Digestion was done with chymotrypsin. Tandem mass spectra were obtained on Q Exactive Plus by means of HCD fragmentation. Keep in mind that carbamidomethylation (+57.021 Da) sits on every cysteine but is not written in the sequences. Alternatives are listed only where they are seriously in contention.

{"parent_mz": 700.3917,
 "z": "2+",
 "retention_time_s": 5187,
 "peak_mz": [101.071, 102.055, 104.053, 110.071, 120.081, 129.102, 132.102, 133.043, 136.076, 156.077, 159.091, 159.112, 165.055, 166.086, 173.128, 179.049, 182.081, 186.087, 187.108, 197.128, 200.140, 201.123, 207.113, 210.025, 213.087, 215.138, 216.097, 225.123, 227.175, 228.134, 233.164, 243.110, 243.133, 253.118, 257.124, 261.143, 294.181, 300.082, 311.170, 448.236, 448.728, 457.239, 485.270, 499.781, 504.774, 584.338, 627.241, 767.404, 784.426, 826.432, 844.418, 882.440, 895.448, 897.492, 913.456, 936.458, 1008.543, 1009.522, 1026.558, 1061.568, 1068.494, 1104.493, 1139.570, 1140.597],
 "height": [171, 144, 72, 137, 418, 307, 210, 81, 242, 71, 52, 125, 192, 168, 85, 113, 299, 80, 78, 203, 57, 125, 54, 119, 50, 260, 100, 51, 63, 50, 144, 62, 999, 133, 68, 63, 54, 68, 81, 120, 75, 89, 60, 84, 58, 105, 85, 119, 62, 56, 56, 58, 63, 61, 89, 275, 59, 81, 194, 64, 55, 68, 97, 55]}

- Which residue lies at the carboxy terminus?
  Leucine or isoleucine [L/I].

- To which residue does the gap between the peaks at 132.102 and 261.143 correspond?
  Delta = 129.041; match: glutamate (E) (residue mass 129.043).

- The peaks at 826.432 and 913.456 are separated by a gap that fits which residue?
  For a gap of 87.024, the match is serine (S), with residue mass 87.032.

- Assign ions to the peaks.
  132.102: y1+ +L | 261.143: y2+ +E | 243.133: b2+ +LE | 485.270: b4+ +KN | 584.338: b5+ +V | 826.432: b7+ +NQ | 913.456: b8+ +S | 457.239: b8++ | 1026.558: b9+ +L | 897.492: y8-H2O+ | 225.123: b2-H2O+ | 895.448: b8-H2O+ | 448.236: b8-H2O++ | 448.728: b8-NH3++ | 1008.543: b9-H2O+ | 1009.522: b9-NH3+ | 504.774: b9-H2O++ | 215.138: a2+ | 101.071: immonium Q | 102.055: immonium E

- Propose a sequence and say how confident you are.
  1. LEKNVNQSLLEL (0.99)

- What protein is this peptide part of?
  Ferritin heavy chain (FTH1, P02794), residues 107 to 118 (not unique: other genes encoding it, 1).

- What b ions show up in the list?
  b2, b4, b5, b7, b8 and b9.

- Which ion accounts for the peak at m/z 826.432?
  Assignment for m/z 826.432: b7+, i.e. the first 7 residues (LEKNVNQ), charge 1+.